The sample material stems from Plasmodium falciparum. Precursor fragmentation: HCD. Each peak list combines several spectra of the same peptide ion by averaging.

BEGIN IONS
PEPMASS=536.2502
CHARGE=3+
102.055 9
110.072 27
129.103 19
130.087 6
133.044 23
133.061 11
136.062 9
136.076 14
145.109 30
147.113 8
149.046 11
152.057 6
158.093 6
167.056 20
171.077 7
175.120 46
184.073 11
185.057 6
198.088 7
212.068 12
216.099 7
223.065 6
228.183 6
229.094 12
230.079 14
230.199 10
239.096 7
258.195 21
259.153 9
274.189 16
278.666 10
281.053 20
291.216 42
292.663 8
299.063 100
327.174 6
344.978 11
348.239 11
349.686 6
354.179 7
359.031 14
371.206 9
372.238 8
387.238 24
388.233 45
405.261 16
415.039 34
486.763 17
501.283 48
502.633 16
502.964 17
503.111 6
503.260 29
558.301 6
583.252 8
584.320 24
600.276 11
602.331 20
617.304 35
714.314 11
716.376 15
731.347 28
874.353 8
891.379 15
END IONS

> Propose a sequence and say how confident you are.
[iTRAQ4plex]-IENTNC[Carbamidomethyl]NNDNVR - secure

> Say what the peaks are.
175.120 y1 | 274.189 y2 | 388.233 y3 | 503.260 y4 | 617.304 y5 | 731.347 y6 | 891.379 y7 | 258.195 b1 | 387.238 b2 | 501.283 b3 | 602.331 b4 | 716.376 b5 | 158.093 y1-NH3 | 371.206 y3-NH3 | 600.276 y5-NH3 | 714.314 y6-NH3 | 874.353 y7-NH3 | 584.320 b4-H2O | 230.199 a1 | 102.055 imm(E) | 133.044 imm(C(cam)) | 145.109 intact tag

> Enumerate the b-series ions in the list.
b1, b2, b3, b4 and b5.